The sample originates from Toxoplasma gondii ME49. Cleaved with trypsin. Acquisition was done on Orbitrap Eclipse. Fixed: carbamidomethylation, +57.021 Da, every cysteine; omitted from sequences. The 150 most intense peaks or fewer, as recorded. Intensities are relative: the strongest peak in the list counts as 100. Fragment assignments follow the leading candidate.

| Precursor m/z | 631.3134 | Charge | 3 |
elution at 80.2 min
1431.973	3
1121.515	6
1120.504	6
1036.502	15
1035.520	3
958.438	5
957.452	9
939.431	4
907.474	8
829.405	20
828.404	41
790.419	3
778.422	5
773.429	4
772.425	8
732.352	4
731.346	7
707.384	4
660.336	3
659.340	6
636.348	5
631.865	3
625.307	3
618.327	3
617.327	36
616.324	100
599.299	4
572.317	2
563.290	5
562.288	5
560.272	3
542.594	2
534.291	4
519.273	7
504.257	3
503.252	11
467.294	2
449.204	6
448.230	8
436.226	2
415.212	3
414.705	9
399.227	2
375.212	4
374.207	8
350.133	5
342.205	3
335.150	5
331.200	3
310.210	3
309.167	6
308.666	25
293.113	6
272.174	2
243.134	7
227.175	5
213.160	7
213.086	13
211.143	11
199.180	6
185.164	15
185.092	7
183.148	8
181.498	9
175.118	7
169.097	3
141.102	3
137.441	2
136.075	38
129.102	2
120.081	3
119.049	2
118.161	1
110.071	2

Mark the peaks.
175.118 is y1; 335.150 is y2; 448.230 is y3; 519.273 is y4; 616.324 is y5; 308.666 is y5 2+; 731.346 is y6; 828.404 is y7; 414.705 is y7 2+; 957.452 is y8; 1120.504 is y9; 213.160 is b2; 342.205 is b3; 399.227 is b4; 562.288 is b5; 659.340 is b6; 772.425 is b7; 599.299 is y5-NH3; 939.431 is y8-H2O; 185.164 is a2; 534.291 is a5; 625.307 is precursor-H2O 3+; 141.102 is internal PA-CO; 169.097 is internal PA; 183.148 is internal PL-CO; 185.092 is internal PD-CO; 211.143 is internal PL; 213.086 is internal PD; 243.134 is internal IE; 293.113 is internal YE; 350.133 is internal EGY; 374.207 is internal YPL; 503.252 is internal PLYE; 136.075 is immonium Y; 309.167 is y5 2+ isotope; 375.212 is internal YPL isotope; 504.257 is internal PLYE isotope; 617.327 is y5 isotope; 618.327 is y5 2nd isotope; 732.352 is y6 isotope; 773.429 is b7 isotope; 829.405 is y7 isotope; 1121.515 is y9 isotope

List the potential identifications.
VIEGYPLYEPDPALCR
How sure: secure

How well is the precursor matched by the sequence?
Compared with the calculated m/z (631.3135), the error amounts to -0.1 ppm.

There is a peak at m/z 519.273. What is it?
m/z 519.273 represents y4, namely the last 4 residues (ALCR), charge 1+.

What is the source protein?
Uncharacterized protein (TGME49_235340, S8EWI7), residues 471 to 486.

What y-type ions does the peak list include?
y1, y2, y3, y4, y5, y6, y7, y8 and y9.